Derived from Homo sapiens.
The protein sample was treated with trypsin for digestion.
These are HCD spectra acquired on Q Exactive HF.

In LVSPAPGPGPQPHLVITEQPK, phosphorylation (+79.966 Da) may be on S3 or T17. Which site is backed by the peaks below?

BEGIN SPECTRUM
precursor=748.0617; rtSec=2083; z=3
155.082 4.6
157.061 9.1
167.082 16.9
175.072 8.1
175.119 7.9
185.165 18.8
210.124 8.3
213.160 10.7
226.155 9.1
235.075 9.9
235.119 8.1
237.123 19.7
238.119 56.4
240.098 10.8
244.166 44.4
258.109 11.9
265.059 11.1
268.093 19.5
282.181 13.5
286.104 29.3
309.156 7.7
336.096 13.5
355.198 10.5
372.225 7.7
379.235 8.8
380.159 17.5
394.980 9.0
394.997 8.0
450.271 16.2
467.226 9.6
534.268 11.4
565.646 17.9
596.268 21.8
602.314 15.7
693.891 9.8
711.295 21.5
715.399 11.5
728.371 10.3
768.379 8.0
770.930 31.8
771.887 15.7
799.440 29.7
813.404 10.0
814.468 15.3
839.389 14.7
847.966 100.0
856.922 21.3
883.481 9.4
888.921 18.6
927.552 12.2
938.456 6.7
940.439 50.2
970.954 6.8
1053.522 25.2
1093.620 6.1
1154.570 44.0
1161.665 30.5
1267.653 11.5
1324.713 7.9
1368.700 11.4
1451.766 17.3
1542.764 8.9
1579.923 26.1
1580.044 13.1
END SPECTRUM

Modification at S3 explains y14^2+ at 770.930, y16^2+ at 847.966 and y10 at 1161.665; modification at T17 does not. The location is S3: LVS(+79.97)PAPGPGPQPHLVITEQPK.

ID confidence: 99%
Fragment assignments: y16^2+ (847.97), y2 (244.17), y14^2+ (770.93), y10 (1161.67), y15^2+ (799.44), a2 (185.17), b3 (380.16), b5-H3PO4 (450.27), y5 (602.31), y7 (814.47), b3-H3PO4 (282.18), internal-S(+79.97)PA (336.10), y8 (927.55), y6 (715.40), internal-PGPGPQ (534.27), b2 (213.16), y3-NH3 (355.20), y12^2+ (693.89), y17^2+ (883.48), y2-H2O (226.16), b4-H3PO4 (379.24), y3 (372.23), internal-PGPG (309.16)